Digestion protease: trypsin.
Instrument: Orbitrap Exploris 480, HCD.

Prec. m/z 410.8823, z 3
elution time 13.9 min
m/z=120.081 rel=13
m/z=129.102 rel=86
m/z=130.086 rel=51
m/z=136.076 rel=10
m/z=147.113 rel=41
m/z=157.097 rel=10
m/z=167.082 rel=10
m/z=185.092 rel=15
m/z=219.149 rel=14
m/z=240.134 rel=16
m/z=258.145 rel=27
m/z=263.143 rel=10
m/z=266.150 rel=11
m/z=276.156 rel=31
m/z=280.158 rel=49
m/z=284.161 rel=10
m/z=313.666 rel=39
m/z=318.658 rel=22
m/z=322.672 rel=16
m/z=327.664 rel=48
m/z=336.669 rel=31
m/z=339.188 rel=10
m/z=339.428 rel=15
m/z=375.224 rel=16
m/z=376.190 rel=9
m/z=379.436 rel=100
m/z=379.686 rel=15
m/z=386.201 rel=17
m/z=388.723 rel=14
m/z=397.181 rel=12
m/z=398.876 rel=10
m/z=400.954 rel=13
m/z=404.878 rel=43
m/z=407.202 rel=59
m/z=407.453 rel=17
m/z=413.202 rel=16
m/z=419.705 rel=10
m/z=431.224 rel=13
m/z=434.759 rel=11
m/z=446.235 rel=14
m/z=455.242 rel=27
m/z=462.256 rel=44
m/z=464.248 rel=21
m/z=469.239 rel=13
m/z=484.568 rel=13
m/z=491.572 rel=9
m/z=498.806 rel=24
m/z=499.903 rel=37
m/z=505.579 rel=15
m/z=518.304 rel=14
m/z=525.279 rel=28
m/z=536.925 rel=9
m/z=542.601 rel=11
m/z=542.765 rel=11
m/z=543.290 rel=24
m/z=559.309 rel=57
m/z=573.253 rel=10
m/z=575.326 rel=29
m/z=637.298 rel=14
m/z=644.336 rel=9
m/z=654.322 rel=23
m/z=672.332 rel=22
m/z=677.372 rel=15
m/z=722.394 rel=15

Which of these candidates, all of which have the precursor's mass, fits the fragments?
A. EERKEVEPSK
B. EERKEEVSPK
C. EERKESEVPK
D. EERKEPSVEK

Final answer: D, EERKEPSVEK. Matched b and y fragment ions: 8 for A, 7 for B, 7 for C and 10 for D.

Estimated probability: 0.99
Assignments: 129.102 y1-H2O; 130.086 y1-NH3; 147.113 y1; 157.097 internal-PS-CO; 167.082 internal-PS-H2O; 185.092 internal-PS; 258.145 y2-H2O; 263.143 b4-H2O²⁺; 266.150 internal-PSV-H2O; 276.156 y2; 280.158 y5²⁺; 284.161 internal-PSV; 327.664 b5-H2O²⁺; 336.669 b5²⁺; 375.224 y3; 376.190 b6-H2O²⁺; 397.181 b3-H2O; 404.878 precursor-H2O³⁺; 413.202 internal-EPSV; 419.705 b7-H2O²⁺; 462.256 y4; 469.239 b8-H2O²⁺; 525.279 b4-H2O; 542.765 b9²⁺; 543.290 b4; 559.309 y5; 644.336 a5; 654.322 b5-H2O; 672.332 b5